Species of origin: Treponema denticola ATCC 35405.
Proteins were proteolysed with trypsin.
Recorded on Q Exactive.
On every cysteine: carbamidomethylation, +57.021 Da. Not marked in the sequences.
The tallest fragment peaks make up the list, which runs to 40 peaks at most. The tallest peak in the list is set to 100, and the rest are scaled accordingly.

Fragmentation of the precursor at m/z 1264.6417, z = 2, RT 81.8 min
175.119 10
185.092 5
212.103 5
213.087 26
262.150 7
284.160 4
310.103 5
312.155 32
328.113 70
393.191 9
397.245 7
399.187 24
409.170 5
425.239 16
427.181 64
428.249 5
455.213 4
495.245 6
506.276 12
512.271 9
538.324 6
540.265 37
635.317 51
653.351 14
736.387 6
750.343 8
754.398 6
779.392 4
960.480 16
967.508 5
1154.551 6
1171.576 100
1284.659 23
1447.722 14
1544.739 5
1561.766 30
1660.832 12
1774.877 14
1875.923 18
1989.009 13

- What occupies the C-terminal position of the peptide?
  Arginine, written R.

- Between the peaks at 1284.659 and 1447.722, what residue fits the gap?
  They sit 163.063 apart, and that matches tyrosine (Y) (residue mass 163.063).

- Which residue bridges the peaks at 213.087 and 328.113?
  The step is 115.026; aspartate (D) has residue mass 115.027 and matches it.

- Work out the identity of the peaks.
  175.119,y1
262.150,y2
393.191,y3
506.276,y4
635.317,y5
750.343,y6
960.480,y8
1171.576,y10
1284.659,y11
1447.722,y12
1561.766,y13
1660.832,y14
1774.877,y15
1875.923,y16
1989.009,y17
213.087,b2
328.113,b3
427.181,b4
540.265,b5
653.351,b6
754.398,b7
967.508,b9
1154.551,y10-NH3
1544.739,y13-NH3
310.103,b3-H2O
409.170,b4-H2O
736.387,b7-H2O
185.092,a2
399.187,a4
512.271,a5
212.103,internal-PN
312.155,internal-PDV
425.239,internal-PDVI
428.249,internal-LTNV
455.213,internal-PIDE
538.324,internal-PDVIL

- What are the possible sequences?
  {"DPDVILTNVNYIPNPIDEIMSR": 0.99}

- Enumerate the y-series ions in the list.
  y1, y2, y3, y4, y5, y6, y8, y10, y11, y12, y13, y14, y15, y16 and y17.

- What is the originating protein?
  Iron compound ABC transporter, periplasmic iron compound-binding protein, putative (TDE_2234, Q73KI4), residues 244 to 265.

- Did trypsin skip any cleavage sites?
  Missed sites: 0.

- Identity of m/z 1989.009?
  m/z 1989.009 = y17; the last 17 residues (LTNVNYIPNPIDEIMSR), charge 1+.